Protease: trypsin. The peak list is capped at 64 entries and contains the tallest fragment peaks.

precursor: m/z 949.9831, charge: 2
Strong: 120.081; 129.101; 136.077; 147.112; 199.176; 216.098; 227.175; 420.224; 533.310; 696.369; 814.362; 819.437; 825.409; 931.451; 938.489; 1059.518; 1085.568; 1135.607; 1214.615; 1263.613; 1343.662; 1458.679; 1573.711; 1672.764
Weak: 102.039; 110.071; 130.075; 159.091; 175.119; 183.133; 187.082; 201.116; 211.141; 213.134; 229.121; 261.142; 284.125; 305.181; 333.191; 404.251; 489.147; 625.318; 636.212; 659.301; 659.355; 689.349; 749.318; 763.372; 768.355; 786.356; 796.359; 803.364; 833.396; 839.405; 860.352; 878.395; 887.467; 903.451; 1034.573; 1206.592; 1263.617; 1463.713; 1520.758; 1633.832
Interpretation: LIVDDEEFLEYLSWK
Estimated confidence: good
Mods: none
Elemental formula: C90H131N17O28
Monoisotopic mass: 1897.9349 Da
Mass error: +8.8 ppm
Bonds covered: 13 of 14
Residues whose order the peaks leave open: none
Ions assigned: 120.081 = imm(F), 129.101 = y1-H2O, 136.077 = imm(Y), 147.112 = y1, 159.091 = imm(W), 227.175 = b2, 333.191 = y2, 420.224 = y3, 489.147 = internal DDEE, 533.310 = y4, 696.369 = y5, 796.359 = b7-H2O, 825.409 = y6, 938.489 = y7, 1085.568 = y8, 1214.615 = y9, 1343.662 = y10, 1458.679 = y11, 1573.711 = y12, 1672.764 = y13